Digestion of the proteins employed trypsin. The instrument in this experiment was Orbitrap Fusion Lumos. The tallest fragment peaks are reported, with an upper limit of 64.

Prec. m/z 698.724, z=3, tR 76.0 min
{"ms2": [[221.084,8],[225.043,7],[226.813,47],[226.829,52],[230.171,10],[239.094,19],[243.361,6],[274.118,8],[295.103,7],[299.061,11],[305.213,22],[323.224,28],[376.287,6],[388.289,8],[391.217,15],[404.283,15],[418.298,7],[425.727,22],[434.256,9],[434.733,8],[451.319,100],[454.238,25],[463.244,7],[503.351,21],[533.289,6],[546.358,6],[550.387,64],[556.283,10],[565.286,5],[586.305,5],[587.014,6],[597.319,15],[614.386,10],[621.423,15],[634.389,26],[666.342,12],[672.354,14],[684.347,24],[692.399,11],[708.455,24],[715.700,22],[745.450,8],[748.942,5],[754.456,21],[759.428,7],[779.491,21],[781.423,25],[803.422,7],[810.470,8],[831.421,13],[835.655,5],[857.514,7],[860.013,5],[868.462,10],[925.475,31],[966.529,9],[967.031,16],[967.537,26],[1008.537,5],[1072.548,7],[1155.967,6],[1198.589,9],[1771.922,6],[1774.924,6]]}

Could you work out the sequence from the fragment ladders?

Precursor m/z 698.724 at 3+ works out to 2093.150 Da neutral mass.

The y series goes from the C-terminus, and its starting value is water plus a proton (19.018):
y1 451.319: +432.301 = K(+304.21)
y2 550.387: +99.068 = V
y3 621.423: +71.036 = A
y4 708.455: +87.032 = S
y5 779.491: +71.036 = A
From the last y ion up to MH+: 1314.67 = unidentified residues

b-ion series, N-terminus onward, starting at 1.007 (a proton):
b1 404.283: +403.276 = V with the terminal +304.21
b2 503.351: +99.068 = V
b3 634.389: +131.038 = M
b4 781.423: +147.034 = M(+15.99)
b5 868.462: +87.039 = S
b6 925.475: +57.013 = G
b7 1072.548: +147.073 = F

Between the cleavages of b 1072.548 and y 779.491, by the precursor mass: 243.13 = tentatively R + S, order unknown

Together the steps give [TMTpro]-VVMM[Oxidation]SGF{243.13}ASAVK[TMTpro], with each open stretch written as its mass.

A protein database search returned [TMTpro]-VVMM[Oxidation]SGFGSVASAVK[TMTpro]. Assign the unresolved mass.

Gap 243.13 -> GSV (243.122)
Its calculated mass is 2093.151 Da, and the precursor gives 2093.150.

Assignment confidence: confident, 98%
Annotation: 451.319: y1, 550.387: y2, 925.475: b6, 634.389: b3, 781.423: b4, 708.455: y4, 305.213: tag ion, 779.491: y5, 503.351: b2, 404.283: b1, 621.423: y3, 868.462: b5, 1198.589: b9-H2O, 1072.548: b7, 376.287: a1